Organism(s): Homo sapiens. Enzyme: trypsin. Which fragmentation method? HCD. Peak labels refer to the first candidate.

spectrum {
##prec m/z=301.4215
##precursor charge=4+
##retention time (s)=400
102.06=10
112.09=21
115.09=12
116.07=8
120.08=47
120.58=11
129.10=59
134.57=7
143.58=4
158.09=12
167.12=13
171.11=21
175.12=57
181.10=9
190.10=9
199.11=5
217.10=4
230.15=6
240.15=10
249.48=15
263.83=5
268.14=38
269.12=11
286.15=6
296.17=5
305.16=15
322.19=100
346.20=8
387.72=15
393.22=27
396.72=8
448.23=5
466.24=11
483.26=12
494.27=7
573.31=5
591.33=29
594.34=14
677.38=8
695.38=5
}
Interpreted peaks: 175.12 = y1 +R | 322.19 = y2 +F | 393.22 = y3 +A | 494.27 = y4 +T | 591.33 = y5 +P | 296.17 = y5^2+ | 286.15 = b2 +ER | 143.58 = b2^2+ | 158.09 = y1-17 | 305.16 = y2-17 | 573.31 = y5-18 | 268.14 = b2-18 | 269.12 = b2-17 | 134.57 = b2-18^2+ | 466.24 = b4-18 | 594.34 = b5-18 | 346.20 = b6-18^2+ | 396.72 = b7-18^2+ | 102.06 = a1 | 171.11 = internal PT-28 | 181.10 = internal PT-18 | 199.11 = internal PT | 230.15 = internal TK | 112.09 = imm(R-17) | 120.08 = imm(F)
Match: ERPTKPTAFR, probability 99%
Mass error: +0.1 ppm
Bond coverage: 6 of 9
Source protein: Parkin coregulated gene protein (PACRG, Q96M98)
Taxon: Homo sapiens
Observed mass: 1201.657 Da